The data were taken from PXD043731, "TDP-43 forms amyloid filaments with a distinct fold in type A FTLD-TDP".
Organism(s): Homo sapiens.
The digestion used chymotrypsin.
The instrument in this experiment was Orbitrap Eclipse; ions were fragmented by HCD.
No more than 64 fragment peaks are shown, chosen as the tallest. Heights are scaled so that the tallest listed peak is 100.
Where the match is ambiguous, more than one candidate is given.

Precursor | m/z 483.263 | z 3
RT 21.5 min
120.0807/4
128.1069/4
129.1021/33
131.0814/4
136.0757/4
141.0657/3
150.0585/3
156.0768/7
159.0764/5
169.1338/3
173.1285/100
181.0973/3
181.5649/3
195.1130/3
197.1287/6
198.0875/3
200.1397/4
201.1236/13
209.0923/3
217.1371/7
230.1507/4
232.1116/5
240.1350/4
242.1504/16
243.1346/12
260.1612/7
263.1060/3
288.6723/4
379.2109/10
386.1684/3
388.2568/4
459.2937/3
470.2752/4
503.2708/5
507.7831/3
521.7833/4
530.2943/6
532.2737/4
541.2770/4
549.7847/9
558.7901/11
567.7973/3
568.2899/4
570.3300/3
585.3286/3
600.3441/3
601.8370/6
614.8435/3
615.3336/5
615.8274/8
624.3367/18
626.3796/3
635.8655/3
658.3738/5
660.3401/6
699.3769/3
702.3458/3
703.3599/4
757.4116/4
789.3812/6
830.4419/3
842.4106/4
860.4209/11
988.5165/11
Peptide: SIGTGSTKQEAKQL
ID confidence: probable
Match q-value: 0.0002; Protein match: Interferon-induced, double-stranded RNA-activated protein kinase (EIF2AK2, P19525); Position in protein: 143-156; Protein's organism: Homo sapiens; Observed mass: 1446.767 Da; Order not fixed by the main ion series: S1-I2, G3-E10, Q13-L14
Peak labels: 260.1612 (y2), 388.2568 (y3), 459.2937 (y4), 230.1507 (y4(2+)), 624.3367 (y12(2+)), 201.1236 (b2), 242.1504 (y2-H2O), 243.1346 (y2-NH3), 570.3300 (y5-H2O), 507.7831 (y9-H2O(2+)), 615.3336 (y12-H2O(2+)), 615.8274 (y12-NH3(2+)), 240.1350 (b3-H2O), 173.1285 (a2), 131.0814 (internal GT-CO), 141.0657 (internal GT-H2O), 159.0764 (internal GT), 200.1397 (internal AK)